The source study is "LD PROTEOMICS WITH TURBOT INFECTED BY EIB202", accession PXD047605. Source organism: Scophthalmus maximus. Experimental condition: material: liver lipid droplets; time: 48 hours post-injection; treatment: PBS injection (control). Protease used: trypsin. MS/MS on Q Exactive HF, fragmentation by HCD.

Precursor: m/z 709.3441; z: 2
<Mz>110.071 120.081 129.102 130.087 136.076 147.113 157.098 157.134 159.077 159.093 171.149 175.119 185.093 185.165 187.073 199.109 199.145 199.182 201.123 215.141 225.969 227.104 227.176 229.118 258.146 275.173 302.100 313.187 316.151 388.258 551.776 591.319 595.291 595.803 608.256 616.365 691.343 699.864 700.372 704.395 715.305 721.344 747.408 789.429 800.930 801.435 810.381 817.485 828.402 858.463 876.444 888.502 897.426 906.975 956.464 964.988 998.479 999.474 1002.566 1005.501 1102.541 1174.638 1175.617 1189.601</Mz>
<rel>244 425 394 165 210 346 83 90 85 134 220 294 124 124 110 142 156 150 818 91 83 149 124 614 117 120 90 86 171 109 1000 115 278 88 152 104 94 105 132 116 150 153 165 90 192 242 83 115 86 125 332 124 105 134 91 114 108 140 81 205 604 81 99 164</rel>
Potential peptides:
1. DLSPEEMDIIQK [highly likely]
Mods: none; Precursor mass error: -4.9 ppm; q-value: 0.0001; Stretches of unproven order: D1-L2, D8-I9
Peak labels:
- y(1), 147.113
- y(2), 275.173
- y(3), 388.258
- y(5), 616.365
- y(6), 747.408
- y(7), 876.444
- y(8), 1005.501
- y(9), 1102.541
- y(9)^2, 551.776
- y(10), 1189.601
- y(10)^2, 595.291
- b(2), 229.118
- b(3), 316.151
- y(1)-H2O, 129.102
- y(1)-NH3, 130.087
- y(2)-NH3, 258.146
- a(2), 201.123
- int. SP-CO, 157.098
- int. SP, 185.093
- int. PE-CO, 199.109
- int. II-CO, 199.182
- int. PE, 227.104
- int. II, 227.176